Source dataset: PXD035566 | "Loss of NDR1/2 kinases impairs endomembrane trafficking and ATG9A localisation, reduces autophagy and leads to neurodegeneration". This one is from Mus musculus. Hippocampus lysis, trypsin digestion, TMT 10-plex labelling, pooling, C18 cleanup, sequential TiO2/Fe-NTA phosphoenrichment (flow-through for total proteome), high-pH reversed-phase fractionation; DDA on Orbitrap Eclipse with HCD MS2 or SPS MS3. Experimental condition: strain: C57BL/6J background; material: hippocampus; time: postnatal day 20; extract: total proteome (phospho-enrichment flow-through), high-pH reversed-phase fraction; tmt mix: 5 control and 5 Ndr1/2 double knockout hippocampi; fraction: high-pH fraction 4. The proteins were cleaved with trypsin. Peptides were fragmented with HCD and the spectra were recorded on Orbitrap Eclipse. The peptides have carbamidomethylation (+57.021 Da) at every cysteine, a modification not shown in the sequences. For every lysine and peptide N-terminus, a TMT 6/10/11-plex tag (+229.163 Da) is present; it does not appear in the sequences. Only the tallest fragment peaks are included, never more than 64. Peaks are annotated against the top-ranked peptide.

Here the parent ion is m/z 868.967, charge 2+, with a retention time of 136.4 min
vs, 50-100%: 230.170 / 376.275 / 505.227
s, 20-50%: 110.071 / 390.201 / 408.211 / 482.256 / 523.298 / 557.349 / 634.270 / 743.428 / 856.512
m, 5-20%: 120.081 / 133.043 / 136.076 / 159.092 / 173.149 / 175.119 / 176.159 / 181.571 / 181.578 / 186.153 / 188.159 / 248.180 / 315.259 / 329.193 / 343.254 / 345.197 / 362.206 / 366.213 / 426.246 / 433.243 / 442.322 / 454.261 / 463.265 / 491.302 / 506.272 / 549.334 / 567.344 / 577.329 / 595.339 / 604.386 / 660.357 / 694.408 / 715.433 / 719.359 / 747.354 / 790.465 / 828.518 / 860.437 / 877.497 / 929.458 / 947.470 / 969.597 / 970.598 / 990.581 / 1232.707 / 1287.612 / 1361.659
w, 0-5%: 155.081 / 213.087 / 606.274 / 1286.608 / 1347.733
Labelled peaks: 133.043 immonium C(cam) | 159.092 immonium W | 230.170 cleaved tag | 362.206 a1+ | 376.275 y1+ | 390.201 b1+ | 491.302 y2+ | 505.227 b2+ | 604.386 y3+ | 606.274 a3+ | 634.270 b3+ | 719.359 a4+ | 747.354 b4+ | 790.465 y4+ | 860.437 b5+ | 877.497 y5+ | 929.458 b6-H2O+ | 947.470 b6+ | 990.581 y6+ | 1232.707 y8+ | 1347.733 y9+ | 1361.659 b9+
Peptide matches:
* CN(+0.98)EIISWLDK - 0.99
Calculated monoisotopic mass: 1735.9221 Da | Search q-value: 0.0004 | Species: Mus musculus | Stretches of unproven order: none